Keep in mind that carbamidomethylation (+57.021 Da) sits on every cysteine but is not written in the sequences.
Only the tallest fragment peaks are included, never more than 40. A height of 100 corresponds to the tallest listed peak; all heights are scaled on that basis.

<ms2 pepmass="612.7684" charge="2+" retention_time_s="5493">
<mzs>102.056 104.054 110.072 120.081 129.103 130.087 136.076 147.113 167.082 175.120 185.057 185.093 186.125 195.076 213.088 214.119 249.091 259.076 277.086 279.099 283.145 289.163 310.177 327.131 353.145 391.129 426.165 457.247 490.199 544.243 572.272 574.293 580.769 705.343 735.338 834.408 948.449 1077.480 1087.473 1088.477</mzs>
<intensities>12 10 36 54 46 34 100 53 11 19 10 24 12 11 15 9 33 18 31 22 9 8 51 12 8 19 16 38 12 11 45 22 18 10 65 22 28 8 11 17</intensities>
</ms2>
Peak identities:
- y1 +K, 147.113
- y2 +Y, 310.177
- y3 +F, 457.247
- y4 +D, 572.272
- y5 +Y, 735.338
- y6 +V, 834.408
- y7 +N, 948.449
- b2 +M(+15.99)E, 277.086
- b3 +N, 391.129
- b4 +V, 490.199
- y1-H2O, 129.103
- y1-NH3, 130.087
- b2-CH4SO, 213.088
- b2-H2O, 259.076
- b3-CH4SO, 327.131
- a2, 249.091
- precursor-CH4SO 2+, 580.769
- int NV-CO, 186.125
- int NV, 214.119
- int YD, 279.099
- int YDF, 426.165
- imm(E), 102.056
- imm(M), 104.054
- imm(F), 120.081
- imm(Y), 136.076
ID: M(+15.99)ENVYDFYK (99%)
Modifications: oxidation on M1; Precursor mass error: +4.4 ppm; Intensity explained: 78%; Bonds covered: 7 of 8; Source protein: Hydroxymethylglutaryl-CoA synthase, mitochondrial (HMGCS2, P54868); Neutral mass: 1223.522 Da; Residues the ladder does not order: M1-E2

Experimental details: The sample was obtained from Homo sapiens. Conditions of this sample: method: Q Exactive, LC-MS/MS. For these spectra the fragmentation method was HCD.